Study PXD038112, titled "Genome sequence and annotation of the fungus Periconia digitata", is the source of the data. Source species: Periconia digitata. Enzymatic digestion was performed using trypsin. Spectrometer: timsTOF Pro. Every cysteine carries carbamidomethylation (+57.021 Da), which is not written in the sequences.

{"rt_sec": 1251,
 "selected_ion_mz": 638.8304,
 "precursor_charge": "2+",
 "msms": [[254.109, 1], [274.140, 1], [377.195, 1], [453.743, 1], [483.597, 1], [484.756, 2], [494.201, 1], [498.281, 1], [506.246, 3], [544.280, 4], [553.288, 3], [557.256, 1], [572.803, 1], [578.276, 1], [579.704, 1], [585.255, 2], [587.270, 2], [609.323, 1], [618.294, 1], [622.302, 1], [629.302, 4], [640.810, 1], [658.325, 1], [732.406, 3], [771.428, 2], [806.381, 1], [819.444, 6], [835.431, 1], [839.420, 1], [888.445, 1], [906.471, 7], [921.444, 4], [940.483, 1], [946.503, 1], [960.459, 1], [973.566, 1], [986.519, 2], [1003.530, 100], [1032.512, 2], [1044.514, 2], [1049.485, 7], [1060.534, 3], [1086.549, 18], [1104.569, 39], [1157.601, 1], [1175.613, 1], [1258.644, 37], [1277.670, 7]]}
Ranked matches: {"TATPSSLIEETK": "very high, 99%"}
PTMs: none
Share of listed intensity explained: 58%
Bonds covered: 7 of 11
From protein: Peptidase M3A/M3B catalytic domain-containing protein (PDIGIT_LOCUS10210, A0A9W4XX57)
Location: 21-32
Precursor neutral mass: 1275.646 Da
Cleavage: one end was not made by the enzyme
Order not shown by the fragments: E9-K12
Fragment matches:
mz,ion
506.246,y4
732.406,y6
819.444,y7
906.471,y8
453.743,y8++
1003.530,y9
1104.569,y10
1175.613,y11
274.140,b3
771.428,b8
544.280,y10-NH3++
1157.601,y11-H2O